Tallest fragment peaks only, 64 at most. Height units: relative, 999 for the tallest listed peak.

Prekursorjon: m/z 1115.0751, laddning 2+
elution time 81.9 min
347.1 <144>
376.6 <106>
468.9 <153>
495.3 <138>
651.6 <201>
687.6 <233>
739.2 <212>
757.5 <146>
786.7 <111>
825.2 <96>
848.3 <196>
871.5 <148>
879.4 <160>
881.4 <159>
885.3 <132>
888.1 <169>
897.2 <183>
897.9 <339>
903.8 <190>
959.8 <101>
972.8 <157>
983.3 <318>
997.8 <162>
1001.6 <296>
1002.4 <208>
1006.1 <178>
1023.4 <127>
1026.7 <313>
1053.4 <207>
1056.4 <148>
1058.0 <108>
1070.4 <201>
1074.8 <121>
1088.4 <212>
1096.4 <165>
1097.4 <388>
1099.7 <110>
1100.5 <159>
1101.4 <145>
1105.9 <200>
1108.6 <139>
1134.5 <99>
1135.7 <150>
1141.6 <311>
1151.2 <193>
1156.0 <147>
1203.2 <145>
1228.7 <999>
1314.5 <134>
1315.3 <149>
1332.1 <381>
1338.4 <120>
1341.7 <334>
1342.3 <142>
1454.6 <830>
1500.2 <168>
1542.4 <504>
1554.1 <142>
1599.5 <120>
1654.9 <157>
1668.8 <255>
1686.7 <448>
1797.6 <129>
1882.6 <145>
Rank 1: GGTANC[+71.0371]TVIISDEPIGSPVVTK
Confidence: 0.99
Other possibilities: none found
Calculated monoisotopic mass: 2228.1358 Da
Share of listed intensity explained: 45%
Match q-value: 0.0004
Precursor neutral mass: 2228.136 Da
Stretches of unproven order: T3-C6, E13-I15, G16-S17, P18-V19, V20-K22
Peak labels:
347.1  y3
687.6  y7
1026.7  y10
1141.6  y11
1228.7  y12
1341.7  y13
1454.6  y14
1554.1  y15
1654.9  y16
1058.0  y20 2+
1001.6  b10
1088.4  b11
1686.7  b17
757.5  b8-H2O
871.5  b9-NH3
983.3  b10-H2O
1070.4  b11-H2O
1314.5  b13-H2O
1668.8  b17-H2O
1105.9  precursor-H2O 2+
1002.4  b10 isotope

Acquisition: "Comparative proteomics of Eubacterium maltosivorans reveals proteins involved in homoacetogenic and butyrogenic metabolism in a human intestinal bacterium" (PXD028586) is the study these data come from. The sample material stems from Eubacterium maltosivorans. Sample conditions: material: cells; time: late exponential phase. The peptides result from digestion with trypsin. These are CID spectra acquired on LTQ Orbitrap. Fragment masses are of low resolution, good to about 0.5 m/z.